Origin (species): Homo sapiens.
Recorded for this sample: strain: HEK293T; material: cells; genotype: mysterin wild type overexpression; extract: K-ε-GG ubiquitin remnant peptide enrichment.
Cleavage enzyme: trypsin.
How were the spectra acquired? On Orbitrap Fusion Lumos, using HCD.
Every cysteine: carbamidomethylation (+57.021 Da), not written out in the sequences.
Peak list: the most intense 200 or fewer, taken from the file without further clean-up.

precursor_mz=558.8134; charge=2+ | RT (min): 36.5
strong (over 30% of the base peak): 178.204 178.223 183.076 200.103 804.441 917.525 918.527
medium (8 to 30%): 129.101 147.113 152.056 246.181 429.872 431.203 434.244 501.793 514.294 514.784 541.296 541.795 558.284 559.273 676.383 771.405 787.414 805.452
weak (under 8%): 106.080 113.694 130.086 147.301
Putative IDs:
  AQLQK(gg)GMVK - very strong, 99%
Mods: a diglycine remnant of ubiquitin on K5
Theoretical neutral mass: 1115.6121 Da
Precursor mass error: +0.1 ppm
Intensity explained: 58%
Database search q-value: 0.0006
Source protein: Clathrin heavy chain 1 (CLTC, Q00610)
Location: 1114-1122
Protein's organism: Homo sapiens
Measured neutral mass: 1115.612 Da
Order not fixed by the main ion series: A1-Q2, G6-M7
Explained peaks: y7 at 917.53 | b2 at 200.10 | y7 isotope at 918.53 | y6 at 804.44 | b2-17 at 183.08 | y5 at 676.38 | y6-17 at 787.41 | y4 at 434.24 | y1 at 147.11 | y1-18 at 129.10 | y8-17^2 at 514.78 | y2 at 246.18 | y1-17 at 130.09